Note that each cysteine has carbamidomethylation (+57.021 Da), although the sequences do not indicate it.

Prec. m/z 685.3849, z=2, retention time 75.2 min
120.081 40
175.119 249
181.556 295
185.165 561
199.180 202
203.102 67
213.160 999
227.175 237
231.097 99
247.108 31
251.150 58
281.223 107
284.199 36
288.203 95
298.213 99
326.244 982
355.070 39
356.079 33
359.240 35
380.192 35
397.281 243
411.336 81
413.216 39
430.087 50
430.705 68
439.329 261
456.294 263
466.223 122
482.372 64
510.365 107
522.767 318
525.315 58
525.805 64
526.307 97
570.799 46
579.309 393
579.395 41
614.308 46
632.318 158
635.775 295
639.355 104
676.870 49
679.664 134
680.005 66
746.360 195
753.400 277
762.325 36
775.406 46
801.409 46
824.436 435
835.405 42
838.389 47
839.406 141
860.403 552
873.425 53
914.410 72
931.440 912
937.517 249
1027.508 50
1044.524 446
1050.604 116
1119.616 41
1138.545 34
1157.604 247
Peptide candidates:
* LVILANNCP(+15.99)ALR | moderate
Measured neutral mass: 1368.755 Da
Peak annotations: 213.160 -> b2, 326.244 -> b3, 931.440 -> y8, 185.165 -> a2, 860.403 -> y7, 1044.524 -> y9, 579.309 -> y10++, 522.767 -> y9++, 439.329 -> b4, 175.119 -> y1, 1157.604 -> y10, 397.281 -> int VILA, 227.175 -> int IL, 199.180 -> int IL-CO, 746.360 -> y6, 632.318 -> y5, 466.223 -> y8++, 510.365 -> b5, 298.213 -> int ILA, 288.203 -> y2, 411.336 -> a4, 914.410 -> y8-NH3, 430.705 -> y7++, 482.372 -> a5, 676.870 -> precursor-NH3++, 570.799 -> y10-NH3++, 413.216 -> int LANN, 359.240 -> y3

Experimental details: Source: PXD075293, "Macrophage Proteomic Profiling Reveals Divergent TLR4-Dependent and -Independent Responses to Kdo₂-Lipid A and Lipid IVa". Organism: Mus musculus. Experimental condition: strain: immortalized bone-marrow-derived macrophages (iBMDM); material: cells; genotype: wild type; treatment: Pam3CSK4 priming then transfected Kdo2-lipid A (double stimulation); time: 6 h priming then 24 h transfection. Proteolysis: trypsin. The fragmentation method was HCD, and the measurements were made on LTQ Orbitrap Elite.